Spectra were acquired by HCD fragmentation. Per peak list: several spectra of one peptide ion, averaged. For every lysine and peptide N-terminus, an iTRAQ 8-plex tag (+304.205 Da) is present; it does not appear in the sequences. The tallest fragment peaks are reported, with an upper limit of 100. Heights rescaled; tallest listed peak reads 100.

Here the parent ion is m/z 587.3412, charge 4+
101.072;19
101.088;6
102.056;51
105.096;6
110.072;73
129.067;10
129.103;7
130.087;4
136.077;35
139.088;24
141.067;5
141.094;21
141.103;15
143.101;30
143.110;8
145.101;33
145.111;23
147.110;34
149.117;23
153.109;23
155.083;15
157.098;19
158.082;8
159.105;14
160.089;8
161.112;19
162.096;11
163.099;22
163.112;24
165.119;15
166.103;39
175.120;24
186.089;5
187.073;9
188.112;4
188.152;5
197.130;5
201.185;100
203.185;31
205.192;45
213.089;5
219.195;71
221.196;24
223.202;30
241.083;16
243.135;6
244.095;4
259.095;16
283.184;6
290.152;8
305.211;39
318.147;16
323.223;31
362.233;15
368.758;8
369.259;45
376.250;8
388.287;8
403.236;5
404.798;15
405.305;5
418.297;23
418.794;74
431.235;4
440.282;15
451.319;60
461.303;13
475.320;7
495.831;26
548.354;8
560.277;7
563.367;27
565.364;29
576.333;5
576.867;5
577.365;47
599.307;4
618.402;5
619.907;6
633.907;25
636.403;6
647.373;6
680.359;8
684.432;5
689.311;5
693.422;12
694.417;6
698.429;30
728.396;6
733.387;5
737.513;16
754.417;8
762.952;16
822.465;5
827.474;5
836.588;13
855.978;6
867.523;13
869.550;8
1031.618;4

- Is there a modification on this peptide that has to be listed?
  No, none.

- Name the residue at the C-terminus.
  Lysine (K).

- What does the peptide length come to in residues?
  The peptide has 13 residues.

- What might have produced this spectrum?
  KVPGYLEEEGANK
Confidence in the match: firm, 99%

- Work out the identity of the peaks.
  451.32 -> y1 +K, 565.36 -> y2 +N, 283.18 -> y2++, 636.40 -> y3 +A, 693.42 -> y4 +G, 822.47 -> y5 +E, 737.51 -> b1 +K, 369.26 -> b1++, 836.59 -> b2 +V, 418.79 -> b2++, 495.83 -> b4++ +PG, 577.37 -> b5++ +Y, 633.91 -> b6++ +L, 698.43 -> b7++ +E, 762.95 -> b8++ +E, 827.47 -> b9++ +E, 855.98 -> b10++ +G, 318.15 -> internal-PGY, 431.24 -> internal-PGYL, 560.28 -> internal-PGYLE, 689.31 -> internal-PGYLEE, 102.06 -> imm. E, 136.08 -> imm. Y, 305.21 -> cleaved tag, 694.42 -> y4 iso1

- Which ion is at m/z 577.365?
  Assignment for m/z 577.365: b5++, i.e. the first 5 residues (KVPGY), charge 2+.

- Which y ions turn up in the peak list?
  y1, y2, y3, y4 and y5.

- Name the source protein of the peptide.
  Glucose-6-phosphate 1-dehydrogenase (zwf, P0AC53), residues 297 to 309.